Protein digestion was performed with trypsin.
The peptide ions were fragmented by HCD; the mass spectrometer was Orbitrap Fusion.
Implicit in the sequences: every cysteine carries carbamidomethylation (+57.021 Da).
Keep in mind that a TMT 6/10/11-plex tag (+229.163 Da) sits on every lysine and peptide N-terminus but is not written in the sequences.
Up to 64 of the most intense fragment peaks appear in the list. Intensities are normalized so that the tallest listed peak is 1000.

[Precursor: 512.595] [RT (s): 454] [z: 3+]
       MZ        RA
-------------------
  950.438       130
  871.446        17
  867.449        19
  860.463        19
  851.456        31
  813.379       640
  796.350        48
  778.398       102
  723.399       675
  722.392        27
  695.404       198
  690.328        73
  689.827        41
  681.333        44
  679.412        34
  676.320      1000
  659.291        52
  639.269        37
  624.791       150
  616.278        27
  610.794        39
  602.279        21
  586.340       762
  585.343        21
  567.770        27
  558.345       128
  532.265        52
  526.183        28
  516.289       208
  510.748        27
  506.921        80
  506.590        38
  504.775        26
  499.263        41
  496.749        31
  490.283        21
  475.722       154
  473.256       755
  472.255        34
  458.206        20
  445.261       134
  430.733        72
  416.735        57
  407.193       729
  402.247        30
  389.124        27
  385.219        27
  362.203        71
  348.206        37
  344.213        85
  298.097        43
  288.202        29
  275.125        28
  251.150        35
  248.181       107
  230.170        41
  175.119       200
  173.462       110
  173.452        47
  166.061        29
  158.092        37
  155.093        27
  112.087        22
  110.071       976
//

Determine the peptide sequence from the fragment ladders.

Precursor at m/z 512.595 and 3+, hence neutral mass 1534.763 Da.

Reading the y ions from the C-terminus, with water plus a proton (19.018) as the start:
y1 175.119: +156.101 = R
y2 288.202: +113.083 = L/I
y3 402.247: +114.045 = N
y4 516.289: +114.042 = N
y5 676.320: +160.031 = C(+57.02)
y6 813.379: +137.059 = H
y7 950.438: +137.059 = H
End of the y ladder to MH+: 585.33 = a gap of unknown composition

Beginning at a proton (1.007), read the b ions from the N-terminus:
b1 344.213: +343.206 = N with the terminal +229.16
b2 473.256: +129.043 = E
b3 586.340: +113.084 = L/I
b4 723.399: +137.059 = H
b5 860.463: +137.064 = H

The sequence assigned to this spectrum is NEIHHCNNLR, and its computed mass is 1534.763 Da. The masses do not tell L from I, so that choice is not read from the ladders.

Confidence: high
Annotation:
| m/z | ion |
|---|---|
| 110.07 | imm. H |
| 112.09 | imm. R-NH3 |
| 158.09 | y1-NH3 |
| 175.12 | y1 |
| 230.17 | intact tag |
| 251.15 | int. IH |
| 275.13 | int. HH |
| 288.20 | y2 |
| 298.10 | int. HC |
| 344.21 | b1 |
| 362.20 | b4++ |
| 385.22 | y3-NH3 |
| 389.12 | int. CNN |
| 402.25 | y3 |
| 407.19 | y6++ |
| 430.73 | b5++ |
| 445.26 | a2 |
| 473.26 | b2 |
| 475.72 | y7++ |
| 499.26 | y4-NH3 |
| 506.59 | parent-H2O+++ |
| 506.92 | parent-NH3+++ |
| 510.75 | b6++ |
| 516.29 | y4 |
| 526.18 | int. HCNN |
| 532.27 | y8++ |
| 558.35 | a3 |
| 567.77 | b7++ |
| 586.34 | b3 |
| 616.28 | b8-NH3++ |
| 624.79 | b8++ |
| 659.29 | y5-NH3 |
| 676.32 | y5 |
| 681.33 | b9++ |
| 695.40 | a4 |
| 723.40 | b4 |
| 796.35 | y6-NH3 |
| 813.38 | y6 |
| 860.46 | b5 |
| 950.44 | y7 |